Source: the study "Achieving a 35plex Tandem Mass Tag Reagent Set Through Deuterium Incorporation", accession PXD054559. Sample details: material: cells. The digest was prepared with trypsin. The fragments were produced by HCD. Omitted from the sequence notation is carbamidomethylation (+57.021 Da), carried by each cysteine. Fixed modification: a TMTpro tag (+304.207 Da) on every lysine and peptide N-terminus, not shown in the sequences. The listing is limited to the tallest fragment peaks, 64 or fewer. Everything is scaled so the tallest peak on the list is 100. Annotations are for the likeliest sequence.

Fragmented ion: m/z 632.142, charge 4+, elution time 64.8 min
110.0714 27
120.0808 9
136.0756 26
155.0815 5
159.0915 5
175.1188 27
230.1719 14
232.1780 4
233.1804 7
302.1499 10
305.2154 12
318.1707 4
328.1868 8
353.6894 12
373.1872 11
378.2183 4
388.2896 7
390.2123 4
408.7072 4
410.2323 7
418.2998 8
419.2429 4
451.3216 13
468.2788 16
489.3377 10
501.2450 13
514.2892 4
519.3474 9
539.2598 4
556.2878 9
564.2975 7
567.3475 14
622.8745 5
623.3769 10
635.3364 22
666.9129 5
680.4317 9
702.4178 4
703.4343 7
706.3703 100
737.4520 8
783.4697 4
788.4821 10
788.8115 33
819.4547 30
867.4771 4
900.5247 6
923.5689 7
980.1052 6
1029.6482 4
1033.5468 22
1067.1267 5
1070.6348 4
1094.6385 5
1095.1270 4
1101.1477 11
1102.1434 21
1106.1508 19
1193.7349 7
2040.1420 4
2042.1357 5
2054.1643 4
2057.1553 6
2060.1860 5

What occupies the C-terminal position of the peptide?
Residue: arginine (R).

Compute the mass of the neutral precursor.
Evaluating 4 × (m/z − 1.00728) gives 2524.539 Da.

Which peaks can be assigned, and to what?
y1 (175.12), y3 (419.24), y7 (1193.73), y10 2+ (923.57), y11 2+ (980.11), y12 2+ (1029.65), b1 (468.28), b2 (567.35), b3 (680.43), b4 (737.45), b5 (900.52), b6 2+ (666.91), Imm-Y (136.08), cleaved tag (305.22)

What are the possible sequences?
  YVLGYKQTLKMIR (prob. 99%)

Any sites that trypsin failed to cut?
Missed after K6 and K10; count 2.

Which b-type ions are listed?
b1, b2, b3, b4, b5 and b6.

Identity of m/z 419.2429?
That's y3 at m/z 419.2429, in other words the last 3 residues (MIR), charge 1+.

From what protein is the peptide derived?
Large ribosomal subunit protein eL30 (RPL30, P62888), residues 27 to 39.